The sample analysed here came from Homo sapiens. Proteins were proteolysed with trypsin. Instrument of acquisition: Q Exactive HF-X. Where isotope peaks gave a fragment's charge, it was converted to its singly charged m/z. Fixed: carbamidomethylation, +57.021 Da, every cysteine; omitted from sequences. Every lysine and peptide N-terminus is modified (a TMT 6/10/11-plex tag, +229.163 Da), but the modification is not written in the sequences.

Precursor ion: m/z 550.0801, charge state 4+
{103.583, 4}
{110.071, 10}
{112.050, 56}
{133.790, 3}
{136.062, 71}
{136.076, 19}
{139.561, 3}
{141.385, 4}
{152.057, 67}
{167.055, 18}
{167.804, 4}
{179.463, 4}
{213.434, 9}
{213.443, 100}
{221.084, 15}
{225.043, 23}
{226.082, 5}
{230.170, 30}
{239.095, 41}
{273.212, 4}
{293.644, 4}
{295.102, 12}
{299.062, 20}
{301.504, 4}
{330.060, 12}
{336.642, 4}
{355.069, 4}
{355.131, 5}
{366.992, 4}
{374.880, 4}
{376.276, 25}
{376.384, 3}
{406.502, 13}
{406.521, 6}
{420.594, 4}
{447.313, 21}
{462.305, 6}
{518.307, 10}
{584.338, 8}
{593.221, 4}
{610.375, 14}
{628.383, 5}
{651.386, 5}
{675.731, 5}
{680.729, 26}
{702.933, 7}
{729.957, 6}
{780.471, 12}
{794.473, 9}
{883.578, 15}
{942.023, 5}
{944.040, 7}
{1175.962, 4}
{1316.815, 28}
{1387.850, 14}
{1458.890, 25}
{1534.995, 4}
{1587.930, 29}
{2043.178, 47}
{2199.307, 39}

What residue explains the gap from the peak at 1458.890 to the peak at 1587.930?
The gap is 129.040, which matches glutamate (E), residue mass 129.043.

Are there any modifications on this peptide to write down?
No, nothing to report.

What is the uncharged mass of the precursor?
Take the m/z, subtract 1.00728, multiply what remains by 4, and you get 2196.291 Da.

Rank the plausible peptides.
KNKEEAAEYAK (prob. 0.99)

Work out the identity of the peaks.
y1 376.28, y2 447.31, y3 610.38, b5 1316.82, b6 1387.85, b7 1458.89, b8 1587.93, b8(2+) 794.47, b9(3+) 584.34, imm(Y) 136.08, cleaved tag 230.17

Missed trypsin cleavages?
2 left uncut: after K1 and K3.